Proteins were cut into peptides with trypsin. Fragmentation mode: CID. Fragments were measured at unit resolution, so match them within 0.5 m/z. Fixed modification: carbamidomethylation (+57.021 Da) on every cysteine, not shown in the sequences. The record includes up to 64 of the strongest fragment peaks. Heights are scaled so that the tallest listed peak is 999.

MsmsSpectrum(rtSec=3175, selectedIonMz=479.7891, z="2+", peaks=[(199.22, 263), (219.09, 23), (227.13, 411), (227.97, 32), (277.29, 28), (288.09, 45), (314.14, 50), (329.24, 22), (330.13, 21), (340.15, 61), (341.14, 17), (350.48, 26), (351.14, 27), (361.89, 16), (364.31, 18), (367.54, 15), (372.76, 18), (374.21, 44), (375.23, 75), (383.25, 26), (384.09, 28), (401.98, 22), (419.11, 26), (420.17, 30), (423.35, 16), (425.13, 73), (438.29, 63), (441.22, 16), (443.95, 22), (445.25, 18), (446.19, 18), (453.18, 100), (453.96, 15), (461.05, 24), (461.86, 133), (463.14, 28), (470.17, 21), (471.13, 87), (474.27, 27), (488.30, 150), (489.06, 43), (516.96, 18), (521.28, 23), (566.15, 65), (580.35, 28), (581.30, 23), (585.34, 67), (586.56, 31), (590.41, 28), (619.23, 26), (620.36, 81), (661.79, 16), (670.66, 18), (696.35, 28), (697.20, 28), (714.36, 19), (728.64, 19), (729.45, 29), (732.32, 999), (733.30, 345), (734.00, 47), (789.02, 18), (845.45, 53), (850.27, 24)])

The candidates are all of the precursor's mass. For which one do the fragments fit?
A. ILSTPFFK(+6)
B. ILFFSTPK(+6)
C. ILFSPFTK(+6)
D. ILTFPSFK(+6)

B = ILFFSTPK(+6).

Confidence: almost certain
Annotation:
  199.22 a_2
  227.13 b_2
  351.14 y_3
  374.21 b_3
  420.17 y_4-H2O
  438.29 y_4
  521.28 b_4
  580.35 a_5
  585.34 y_5
  732.32 y_6
  733.30 y_6 M+1
  845.45 y_7